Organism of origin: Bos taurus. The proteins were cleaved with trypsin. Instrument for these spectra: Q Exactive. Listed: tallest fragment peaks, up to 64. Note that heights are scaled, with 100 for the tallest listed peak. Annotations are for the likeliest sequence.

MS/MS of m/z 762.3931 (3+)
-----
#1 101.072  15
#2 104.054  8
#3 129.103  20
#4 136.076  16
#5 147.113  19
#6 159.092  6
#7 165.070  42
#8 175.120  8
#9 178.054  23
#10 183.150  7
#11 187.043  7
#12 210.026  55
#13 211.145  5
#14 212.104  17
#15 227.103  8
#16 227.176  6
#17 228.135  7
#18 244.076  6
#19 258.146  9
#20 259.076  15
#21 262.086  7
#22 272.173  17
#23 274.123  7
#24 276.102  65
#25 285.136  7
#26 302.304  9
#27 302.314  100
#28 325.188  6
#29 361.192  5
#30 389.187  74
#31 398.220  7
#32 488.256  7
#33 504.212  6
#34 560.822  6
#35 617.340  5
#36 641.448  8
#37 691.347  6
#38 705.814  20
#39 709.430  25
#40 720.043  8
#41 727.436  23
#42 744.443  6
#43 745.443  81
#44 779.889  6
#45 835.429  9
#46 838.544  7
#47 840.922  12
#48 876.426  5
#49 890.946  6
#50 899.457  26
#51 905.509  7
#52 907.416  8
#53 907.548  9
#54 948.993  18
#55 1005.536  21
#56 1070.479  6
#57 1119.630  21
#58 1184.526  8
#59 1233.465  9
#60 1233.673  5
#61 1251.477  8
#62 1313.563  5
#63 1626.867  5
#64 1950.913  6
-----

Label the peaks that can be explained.
175.120 (y1 +R) | 272.173 (y2 +P) | 641.448 (y5 +KLK) | 907.548 (y7 +HE) | 1119.630 (y9 +PD) | 1233.673 (y10 +N) | 617.340 (y10++) | 835.429 (y13++ +LC[Carbamidomethyl]Y) | 899.457 (y14++ +Q) | 948.993 (y15++ +V) | 1005.536 (y16++ +L) | 276.102 (b2 +M[Oxidation]Q) | 389.187 (b3 +L) | 488.256 (b4 +V) | 890.946 (y14-NH3++) | 212.104 (b2-CH4SO) | 259.076 (b2-NH3) | 325.188 (b3-CH4SO) | 361.192 (a3) | 101.072 (Q immonium) | 104.054 (M immonium) | 136.076 (Y immonium)

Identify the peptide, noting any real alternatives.
M[Oxidation]QLVQLC[Carbamidomethyl]YNPDHEKLKPR (99%)

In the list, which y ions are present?
y1, y2, y5, y7, y9, y10, y13, y14, y15 and y16.

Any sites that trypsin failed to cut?
1 left uncut: after K14.